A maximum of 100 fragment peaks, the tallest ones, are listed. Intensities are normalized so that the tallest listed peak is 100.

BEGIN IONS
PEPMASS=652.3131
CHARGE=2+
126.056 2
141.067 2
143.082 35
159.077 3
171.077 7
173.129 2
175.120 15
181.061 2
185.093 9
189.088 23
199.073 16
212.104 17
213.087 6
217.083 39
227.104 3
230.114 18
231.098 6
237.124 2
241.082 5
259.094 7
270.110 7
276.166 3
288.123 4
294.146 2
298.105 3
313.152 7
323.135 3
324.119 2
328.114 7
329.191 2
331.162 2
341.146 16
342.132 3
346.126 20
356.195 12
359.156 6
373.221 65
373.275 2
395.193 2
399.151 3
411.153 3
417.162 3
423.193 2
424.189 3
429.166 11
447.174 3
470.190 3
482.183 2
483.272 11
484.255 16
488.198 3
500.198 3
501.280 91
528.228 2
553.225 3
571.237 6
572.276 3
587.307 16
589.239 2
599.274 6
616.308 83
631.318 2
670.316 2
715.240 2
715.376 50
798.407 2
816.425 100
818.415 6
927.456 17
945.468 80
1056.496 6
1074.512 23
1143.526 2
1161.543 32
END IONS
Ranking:
1) AASEETVDQPTR, very high, 99%
Formula: C52H86N16O23 | Mass error: +5.0 ppm | Intensity explained: 86% | Bond coverage: 10 of 11 | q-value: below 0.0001 | Observed mass: 1302.612 Da | Residues whose order the peaks leave open: none
Peaks accounted for:
| m/z | ion |
|---|---|
| 175.120 | y1 |
| 276.166 | y2 |
| 373.221 | y3 |
| 501.280 | y4 |
| 616.308 | y5 |
| 715.376 | y6 |
| 816.425 | y7 |
| 945.468 | y8 |
| 1074.512 | y9 |
| 1161.543 | y10 |
| 143.082 | b2 |
| 230.114 | b3 |
| 359.156 | b4 |
| 488.198 | b5 |
| 356.195 | y3-NH3 |
| 483.272 | y4-H2O |
| 484.255 | y4-NH3 |
| 798.407 | y7-H2O |
| 927.456 | y8-H2O |
| 1056.496 | y9-H2O |
| 1143.526 | y10-H2O |
| 212.104 | b3-H2O |
| 341.146 | b4-H2O |
| 470.190 | b5-H2O |
| 571.237 | b6-H2O |
| 331.162 | a4 |
| 141.067 | internal AS-H2O |
| 159.077 | internal AS |
| 189.088 | internal SE-CO |
| 199.073 | internal SE-H2O |
| 213.087 | internal ET-H2O |
| 217.083 | internal SE |
| 231.098 | internal ET |
| 241.082 | internal EE-H2O |
| 259.094 | internal EE |
| 328.114 | internal SEE-H2O |
| 346.126 | internal SEE |
| 417.162 | internal ASEE |
| 447.174 | internal SEET |

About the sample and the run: Organism(s): Arabidopsis thaliana. Recorded for this sample: strain: Col-0; genotype: wild type; material: seedlings (cotyledons); treatment: lincomycin; time: 6 days after sowing; extract: soluble protein fraction. Proteins were digested with trypsin. Instrument of acquisition: Q Exactive.